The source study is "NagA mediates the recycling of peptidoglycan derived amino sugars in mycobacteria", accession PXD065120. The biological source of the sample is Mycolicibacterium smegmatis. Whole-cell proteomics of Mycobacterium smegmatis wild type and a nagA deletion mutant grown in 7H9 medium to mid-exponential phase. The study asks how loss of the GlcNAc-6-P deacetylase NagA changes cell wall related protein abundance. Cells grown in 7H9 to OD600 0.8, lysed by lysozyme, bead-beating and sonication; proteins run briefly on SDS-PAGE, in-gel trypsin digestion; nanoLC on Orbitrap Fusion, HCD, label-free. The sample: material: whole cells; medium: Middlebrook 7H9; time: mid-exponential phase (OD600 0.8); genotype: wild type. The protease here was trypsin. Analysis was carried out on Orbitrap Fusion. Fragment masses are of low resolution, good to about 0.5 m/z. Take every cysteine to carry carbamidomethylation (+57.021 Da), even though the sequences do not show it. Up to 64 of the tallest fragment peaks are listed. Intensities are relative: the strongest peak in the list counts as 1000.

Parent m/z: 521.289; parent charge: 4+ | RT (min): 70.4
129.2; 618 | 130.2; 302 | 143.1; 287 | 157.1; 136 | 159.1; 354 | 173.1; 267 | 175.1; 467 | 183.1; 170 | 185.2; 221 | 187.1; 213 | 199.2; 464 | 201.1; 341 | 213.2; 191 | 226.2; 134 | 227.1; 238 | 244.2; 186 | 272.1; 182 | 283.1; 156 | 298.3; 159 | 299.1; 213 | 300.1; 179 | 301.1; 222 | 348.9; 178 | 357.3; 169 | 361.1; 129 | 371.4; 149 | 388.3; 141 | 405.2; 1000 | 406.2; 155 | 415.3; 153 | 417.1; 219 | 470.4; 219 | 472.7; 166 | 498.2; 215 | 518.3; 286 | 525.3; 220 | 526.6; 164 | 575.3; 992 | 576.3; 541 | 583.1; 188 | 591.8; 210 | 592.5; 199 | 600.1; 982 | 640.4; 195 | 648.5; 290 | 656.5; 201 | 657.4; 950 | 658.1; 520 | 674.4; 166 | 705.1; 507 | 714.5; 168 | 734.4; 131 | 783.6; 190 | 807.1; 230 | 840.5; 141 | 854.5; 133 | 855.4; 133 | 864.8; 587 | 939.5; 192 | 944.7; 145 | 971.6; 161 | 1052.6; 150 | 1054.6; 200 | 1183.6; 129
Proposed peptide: LLKDWLDARPAEVGLTER
Confidence in the match: confident, 99%
Molecular formula: C93H152N26O28; Share of listed intensity explained: 47%; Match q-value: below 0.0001; Order taken from the database: W5-L6, A8-R9, P10-A11, T16-E17
Interpreted peaks:
y3	405.2
y5	575.3
y11 2+	600.1
y12 2+	657.4
y15 2+	864.8
b12 2+	705.1
y1	175.1
a2	199.2
imm(W)	159.1
y12-H2O 2+	648.5
y4	518.3
b2	227.1
y14 2+	807.1
b5 or y6-H2O	656.5
b11 2+	640.4
y6	674.4
y9	971.6
y3 M+1	406.2
y1-H2O	157.1